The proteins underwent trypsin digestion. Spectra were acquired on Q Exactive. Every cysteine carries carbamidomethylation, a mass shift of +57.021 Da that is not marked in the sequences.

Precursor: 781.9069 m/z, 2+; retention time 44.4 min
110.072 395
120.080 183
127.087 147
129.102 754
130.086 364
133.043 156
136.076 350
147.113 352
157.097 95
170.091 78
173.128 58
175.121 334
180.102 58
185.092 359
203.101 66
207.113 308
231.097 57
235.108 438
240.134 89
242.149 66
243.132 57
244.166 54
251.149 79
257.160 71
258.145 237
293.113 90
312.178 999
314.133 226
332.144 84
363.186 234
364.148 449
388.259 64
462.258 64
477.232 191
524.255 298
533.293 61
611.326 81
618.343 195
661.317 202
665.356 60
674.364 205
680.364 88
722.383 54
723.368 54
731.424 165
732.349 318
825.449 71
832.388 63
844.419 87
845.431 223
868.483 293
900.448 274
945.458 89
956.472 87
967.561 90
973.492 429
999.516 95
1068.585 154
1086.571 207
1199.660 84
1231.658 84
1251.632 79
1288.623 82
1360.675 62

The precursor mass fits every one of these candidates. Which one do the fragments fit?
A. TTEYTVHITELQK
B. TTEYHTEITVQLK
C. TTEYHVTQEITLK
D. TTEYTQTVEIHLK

Choice A, TTEYTVHITELQK. Matches among the b and y ions: 13 for A, 6 for B, 7 for C and 6 for D.

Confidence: firm, 99%
Fragment annotation: 147.11 [y1+], 388.26 [y3+], 618.34 [y5+], 731.42 [y6+], 868.48 [y7+], 967.56 [y8+], 1068.59 [y9+], 1231.66 [y10+], 203.10 [b2+], 332.14 [b3+], 832.39 [b7+], 945.46 [b8+], 1288.62 [b11+], 129.10 [y1-H2O+], 130.09 [y1-NH3+], 257.16 [y2-H2O+], 258.15 [y2-NH3+], 722.38 [y12-H2O++], 185.09 [b2-H2O+], 314.13 [b3-H2O+], 110.07 [imm H], 136.08 [imm Y]